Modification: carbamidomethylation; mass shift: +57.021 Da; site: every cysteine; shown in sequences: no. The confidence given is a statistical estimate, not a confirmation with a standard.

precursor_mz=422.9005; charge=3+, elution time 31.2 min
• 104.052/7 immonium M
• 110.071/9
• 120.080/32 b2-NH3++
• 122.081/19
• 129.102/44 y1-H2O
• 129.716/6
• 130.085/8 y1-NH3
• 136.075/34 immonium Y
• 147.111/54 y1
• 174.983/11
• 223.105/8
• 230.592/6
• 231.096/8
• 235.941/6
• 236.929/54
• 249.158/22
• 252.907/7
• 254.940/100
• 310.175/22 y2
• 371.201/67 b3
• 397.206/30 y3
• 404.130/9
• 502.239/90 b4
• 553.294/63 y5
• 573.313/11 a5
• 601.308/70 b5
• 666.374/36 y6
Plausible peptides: {"RVDMVIGVSYK": 0.99}
Modifications: none
Formula: C56H95N15O16S
Calculated monoisotopic mass: 1265.6802 Da
Precursor mass error: -0.4 ppm
Backbone bonds with an ion: 7 of 10
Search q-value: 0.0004
Taxon: Vibrio cholerae
Stretches of unproven order: R1-D3, G7-V8

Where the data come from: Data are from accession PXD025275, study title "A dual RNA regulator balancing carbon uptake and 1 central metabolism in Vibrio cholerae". Organism of origin: Vibrio cholerae O1 biovar El Tor str. N16961. Experimental condition: material: cell lysate immunoprecipitate; genotype: wild type with empty vector control; treatment: anti-FLAG pull-down; medium: LB; time: mid-log phase. Digestion enzyme: trypsin. The fragmentation method was HCD, and the measurements were made on Q Exactive Plus.